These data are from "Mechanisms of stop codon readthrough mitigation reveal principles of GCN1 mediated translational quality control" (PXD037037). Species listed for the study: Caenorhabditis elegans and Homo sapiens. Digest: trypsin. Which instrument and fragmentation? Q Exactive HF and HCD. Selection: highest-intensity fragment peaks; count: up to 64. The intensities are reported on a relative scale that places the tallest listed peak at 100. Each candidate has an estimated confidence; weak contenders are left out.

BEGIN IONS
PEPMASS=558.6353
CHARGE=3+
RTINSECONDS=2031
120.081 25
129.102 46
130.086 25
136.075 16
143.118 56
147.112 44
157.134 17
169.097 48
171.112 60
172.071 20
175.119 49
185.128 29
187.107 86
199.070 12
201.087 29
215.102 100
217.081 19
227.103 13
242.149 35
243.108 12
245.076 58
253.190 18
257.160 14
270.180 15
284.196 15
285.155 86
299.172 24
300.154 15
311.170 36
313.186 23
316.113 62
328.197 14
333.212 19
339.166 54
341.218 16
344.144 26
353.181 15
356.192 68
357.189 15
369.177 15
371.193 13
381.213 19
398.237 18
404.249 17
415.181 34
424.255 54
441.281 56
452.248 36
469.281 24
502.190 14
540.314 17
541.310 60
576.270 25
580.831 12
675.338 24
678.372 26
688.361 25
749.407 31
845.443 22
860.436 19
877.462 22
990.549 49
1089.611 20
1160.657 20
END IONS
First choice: VDEAVAVLQAHHAK[Carboxymethyl]K
Estimated probability: 75%
Other possibilities: anything else (25%)
What each peak is: 129.10 [y1-H2O], 130.09 [y1-NH3], 147.11 [y1], 187.11 [a2], 215.10 [b2], 242.15 [int. AVA], 270.18 [int. VAV], 284.20 [int. AVL], 300.15 [int. EAV], 313.19 [int. LQA], 316.11 [int. DEA], 333.21 [y2], 341.22 [int. VLQ], 344.14 [b3], 371.19 [int. EAVA], 404.25 [y3], 415.18 [b4], 541.31 [y4], 580.83 [y10^2+], 678.37 [y5], 749.41 [y6], 860.44 [y7-NH3], 877.46 [y7], 990.55 [y8], 1089.61 [y9], 1160.66 [y10]